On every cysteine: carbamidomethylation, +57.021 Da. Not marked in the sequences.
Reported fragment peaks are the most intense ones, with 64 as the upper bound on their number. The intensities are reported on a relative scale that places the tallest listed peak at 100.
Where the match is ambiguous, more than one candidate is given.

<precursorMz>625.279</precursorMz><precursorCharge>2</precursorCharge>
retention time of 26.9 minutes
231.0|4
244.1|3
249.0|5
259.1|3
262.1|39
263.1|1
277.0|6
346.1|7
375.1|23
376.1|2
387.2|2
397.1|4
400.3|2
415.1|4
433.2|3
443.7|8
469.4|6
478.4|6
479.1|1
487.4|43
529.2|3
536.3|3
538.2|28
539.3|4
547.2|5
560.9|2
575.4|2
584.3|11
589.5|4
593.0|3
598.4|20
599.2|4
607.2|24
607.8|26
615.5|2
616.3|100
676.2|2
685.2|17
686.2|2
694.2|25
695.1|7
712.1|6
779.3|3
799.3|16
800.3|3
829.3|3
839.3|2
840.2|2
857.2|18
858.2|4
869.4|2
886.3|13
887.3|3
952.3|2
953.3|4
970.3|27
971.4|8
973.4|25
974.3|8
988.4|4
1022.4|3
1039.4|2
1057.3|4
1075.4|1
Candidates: {"EFSSNM[Oxidation]YLSR": "99%"}
Modified residues: oxidation on M6; Molecular formula: C53H80N14O19S; Theoretical neutral mass: 1248.5445 Da; Share of listed intensity explained: 73%; Cleavages seen: 8 of 9; Measured neutral mass: 1248.543 Da; Order not shown by the fragments: E1-F2
Ion assignments: y2 at 262.1, y3 at 375.1, y4 at 538.2, y5 at 685.2, y6 at 799.3, y7 at 886.3, y7^2 at 443.7, y8 at 973.4, y8^2 at 487.4, b2 at 277.0, b6 at 712.1, b8 at 988.4, b9 at 1075.4, y2-H2O at 244.1, b2-H2O at 259.1, b3-H2O at 346.1, b4-H2O at 433.2, b5-H2O at 547.2, b6-H2O at 694.2, b7-H2O at 857.2, b8-H2O at 970.3, b9-H2O at 1057.3, a2 at 249.0, prec-H2O^2 at 616.3, y3 M+1 at 376.1, y4 M+1 at 539.3, y5 M+1 at 686.2, y6 M+1 at 800.3, y7 M+1 at 887.3, b8-H2O M+1 at 971.4, y8 M+1 at 974.3

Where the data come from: Sample details: run type: standard; material: synthetic tryptic peptide pool. Acquisition details: instrument Orbitrap Fusion ETD, fragmentation CID. Expect fragment mass errors of up to 0.5 m/z. Source: synthetic peptides.